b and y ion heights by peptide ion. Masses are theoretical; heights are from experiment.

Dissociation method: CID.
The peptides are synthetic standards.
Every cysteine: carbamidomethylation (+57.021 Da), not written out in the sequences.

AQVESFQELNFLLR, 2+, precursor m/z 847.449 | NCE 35
288.203: 25 (y2) | 401.287: 42 (y3) | 428.214: 6 (b4) | 452.766: 7 (y7++) | 515.246: 6 (b5) |
548.355: 37 (y4) | 590.330: 4 (y9++) | 633.846: 4 (y10++) | 662.314: 66 (b6) | 698.367: 7 (y11++) |
747.901: 42 (y12++) | 775.482: 37 (y6) | 790.373: 10 (b7) | 811.930: 27 (y13++) | 904.525: 18 (y7) |
919.416: 100 (b8) | 1032.584: 33 (y8) | 1146.543: 18 (b10) | 1266.684: 6 (y10) | 1293.611: 30 (b11) |
1406.695: 25 (b12) | 1519.779: 34 (b13)

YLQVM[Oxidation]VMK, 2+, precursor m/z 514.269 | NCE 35
277.155: 26 (b2) | 278.153: 7 (y2) | 376.196: 8 (y6++) | 377.222: 3 (y3) | 405.213: 13 (b3) |
432.738: 6 (y7++) | 524.257: 11 (y4) | 623.326: 38 (y5) | 651.317: 3 (b5) | 750.385: 5 (b6) |
751.384: 100 (y6) | 864.468: 5 (y7) | 881.426: 11 (b7)

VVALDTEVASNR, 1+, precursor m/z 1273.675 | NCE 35
447.231: 1 (y4) | 498.292: 1 (b5) | 546.299: 15 (y5) | 675.342: 3 (y6) | 728.383: 4 (b7) |
776.390: 100 (y7) | 827.451: 2 (b8) | 891.417: 7 (y8) | 1004.501: 2 (y9) | 1075.538: 4 (y10)

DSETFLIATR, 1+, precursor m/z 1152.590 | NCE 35
573.372: 2 (y5) | 580.225: 2 (b5) | 693.309: 5 (b6) | 720.440: 3 (y6) | 806.393: 2 (b7) |
821.488: 22 (y7) | 950.531: 2 (y8) | 978.478: 2 (b9) | 1037.563: 100 (y9)

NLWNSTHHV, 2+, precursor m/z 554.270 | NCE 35
228.134: 17 (b2) | 255.145: 10 (y2) | 392.204: 8 (y3) | 414.214: 38 (b3) | 440.707: 70 (y7++) |
493.252: 17 (y4) | 495.731: 52 (b8++) | 497.249: 33 (y8++) | 528.257: 18 (b4) | 580.284: 25 (y5) |
615.289: 3 (b5) | 694.327: 65 (y6) | 853.395: 3 (b7) | 880.406: 100 (y7) | 990.454: 3 (b8)

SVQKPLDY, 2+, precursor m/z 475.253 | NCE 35
182.081: 25 (y1) | 187.108: 31 (b2) | 297.108: 10 (y2) | 315.166: 10 (b3) | 382.203: 60 (y6++) |
384.716: 42 (b7++) | 410.192: 17 (y3) | 431.737: 6 (y7++) | 443.261: 6 (b4) | 507.245: 10 (y4) |
635.340: 31 (y5) | 653.398: 12 (b6) | 763.398: 100 (y6) | 768.425: 42 (b7)

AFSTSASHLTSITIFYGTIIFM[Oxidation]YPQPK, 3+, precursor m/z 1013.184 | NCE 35
372.224: 2 (y3) | 390.191: 3 (y6++) | 395.180: 2 (b8++) | 451.722: 2 (b9++) | 469.277: 29 (y4) |
502.246: 2 (b10++) | 545.762: 3 (b11++) | 602.304: 3 (b12++) | 627.334: 1 (y10++) | 632.340: 38 (y5) |
655.844: 3 (y11++) | 709.370: 3 (b14++) | 737.376: 5 (y12++) | 779.376: 29 (y6) | 782.904: 10 (b15++) |
789.353: 1 (b8) | 810.910: 10 (y13++) | 864.436: 22 (b16++) | 867.452: 8 (y14++) | 892.946: 9 (b17++) |
902.437: 10 (b9) | 917.976: 13 (y15++) | 926.444: 75 (y7) | 943.470: 15 (b18++) | 974.518: 6 (y16++) |
1000.012: 9 (b19++) | 1039.528: 100 (y8) | 1068.558: 6 (y18++) | 1090.516: 9 (b11) | 1125.100: 4 (y19++) |
1130.088: 16 (b21++) | 1152.612: 14 (y9) | 1193.629: 1 (y20++) | 1203.600: 59 (b12) | 1253.660: 13 (y10) |
1272.664: 13 (y22++) | 1285.138: 40 (b23++) | 1304.648: 11 (b13) | 1310.681: 17 (y11) | 1366.704: 9 (y24++) |
1397.693: 41 (b25++) | 1417.732: 11 (b14) | 1446.220: 6 (b26++) | 1473.745: 3 (y12) | 1564.801: 9 (b15) |
1620.813: 6 (y13) | 1727.864: 2 (b16) | 1834.945: 2 (y15) | 1999.017: 1 (b19)

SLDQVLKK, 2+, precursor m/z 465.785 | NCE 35
147.113: 32 (y1) | 201.123: 35 (b2) | 244.184: 6 (y4++) | 275.208: 13 (y2) | 308.213: 3 (y5++) |
316.150: 13 (b3) | 365.727: 42 (y6++) | 388.292: 16 (y3) | 392.732: 6 (b7++) | 422.269: 23 (y7++) |
444.209: 48 (b4) | 487.360: 13 (y4) | 543.277: 13 (b5) | 615.419: 29 (y5) | 656.361: 13 (b6) |
730.446: 100 (y6) | 784.456: 23 (b7)

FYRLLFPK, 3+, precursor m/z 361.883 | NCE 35
147.113: 2 (y1) | 196.121: 1 (y3++) | 234.124: 2 (b3++) | 244.166: 8 (y2) | 252.663: 2 (y4++) |
290.666: 6 (b4++) | 309.205: 1 (y5++) | 311.139: 3 (b2) | 347.208: 100 (b5++) | 387.255: 21 (y6++) |
391.234: 19 (y3) | 420.742: 3 (b6++) | 467.240: 3 (b3) | 468.787: 53 (y7++) | 469.268: 32 (b7++) |
504.318: 4 (y4) | 580.324: 3 (b4) | 693.408: 3 (b5) | 840.477: 1 (b6)

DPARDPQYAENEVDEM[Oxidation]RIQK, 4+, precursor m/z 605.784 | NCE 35
213.087: 2 (b2) | 220.616: 1 (b4++) | 278.130: 3 (b5++) | 284.124: 3 (b3) | 326.656: 4 (b6++) |
346.200: 2 (y5++) | 390.685: 24 (b7++) | 410.721: 4 (y6++) | 426.543: 1 (y10+++) | 440.225: 10 (b4) |
468.234: 3 (y7++) | 469.558: 2 (y11+++) | 472.217: 27 (b8++) | 493.237: 9 (y12+++) | 507.736: 21 (b9++) |
517.769: 8 (y8++) | 544.357: 4 (y4) | 547.591: 19 (y13+++) | 555.252: 21 (b5) | 572.257: 18 (b10++) |
582.290: 10 (y9++) | 590.277: 10 (y14+++) | 622.628: 52 (y15+++) | 629.278: 3 (b11++) | 639.311: 24 (y10++) |
652.305: 3 (b6) | 660.970: 7 (y16+++) | 678.294: 3 (b17+++) | 691.392: 2 (y5) | 693.800: 4 (b12++) |
703.833: 48 (y11++) | 713.004: 21 (y17+++) | 715.988: 3 (b18+++) | 736.683: 71 (y18+++) | 739.351: 83 (y12++) |
743.334: 3 (b13++) | 758.675: 4 (b19+++) | 769.034: 4 (y19+++) | 780.363: 15 (b7) | 800.847: 2 (b14++) |
820.883: 100 (y13++) | 884.912: 1 (y14++) | 933.439: 3 (y15++) | 935.461: 1 (y7) | 943.427: 3 (b8) |
990.952: 2 (y16++)

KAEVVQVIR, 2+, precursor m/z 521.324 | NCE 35
175.119: 7 (y1) | 200.139: 7 (b2) | 288.203: 6 (y2) | 329.182: 6 (b3) | 387.271: 8 (y3) |
428.250: 11 (b4) | 515.330: 21 (y4) | 527.319: 4 (b5) | 614.398: 55 (y5) | 655.377: 3 (b6) |
713.467: 41 (y6) | 754.446: 6 (b7) | 842.509: 68 (y7) | 867.530: 9 (b8) | 913.547: 100 (y8)